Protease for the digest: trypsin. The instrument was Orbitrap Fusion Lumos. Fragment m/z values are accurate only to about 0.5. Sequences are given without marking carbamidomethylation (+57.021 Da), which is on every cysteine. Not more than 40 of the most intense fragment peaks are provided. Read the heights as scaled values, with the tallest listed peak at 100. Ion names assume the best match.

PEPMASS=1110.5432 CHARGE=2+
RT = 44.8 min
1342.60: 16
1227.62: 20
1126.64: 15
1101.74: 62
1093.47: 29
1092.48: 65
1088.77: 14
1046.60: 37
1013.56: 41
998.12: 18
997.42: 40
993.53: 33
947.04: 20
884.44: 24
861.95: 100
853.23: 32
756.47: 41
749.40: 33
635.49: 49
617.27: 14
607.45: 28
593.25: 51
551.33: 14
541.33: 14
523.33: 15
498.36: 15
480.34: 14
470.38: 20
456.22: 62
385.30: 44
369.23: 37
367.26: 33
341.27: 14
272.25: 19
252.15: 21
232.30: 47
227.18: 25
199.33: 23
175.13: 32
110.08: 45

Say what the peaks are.
175.13 -> y1 +R; 232.30 -> y2 +G; 369.23 -> y3 +H; 456.22 -> y4 +S; 593.25 -> y5 +H; 756.47 -> y6 +Y; 884.44 -> y7 +Q; 1013.56 -> y8 +E; 1126.64 -> y9 +I; 1227.62 -> y10 +T; 1342.60 -> y11 +D; 861.95 -> y14²⁺ +HNE; 947.04 -> y16²⁺ +GI; 997.42 -> y17²⁺ +T; 227.18 -> b2 +LL; 385.30 -> b4 +TG; 498.36 -> b5 +I; 635.49 -> b6 +H; 749.40 -> b7 +N; 993.53 -> b9 +ED; 367.26 -> b4-H2O; 480.34 -> b5-H2O; 617.27 -> b6-H2O; 199.33 -> a2; 470.38 -> a5; 607.45 -> a6; 1101.74 -> precursor-H2O²⁺; 110.08 -> imm H

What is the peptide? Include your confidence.
LLTGIHNEDTIEQYHSHGR (0.99)

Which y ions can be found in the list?
y1, y2, y3, y4, y5, y6, y7, y8, y9, y10, y11, y14, y16 and y17.

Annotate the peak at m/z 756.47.
mz=756.47; ion=y6; description=the last 6 residues (YHSHGR), charge 1+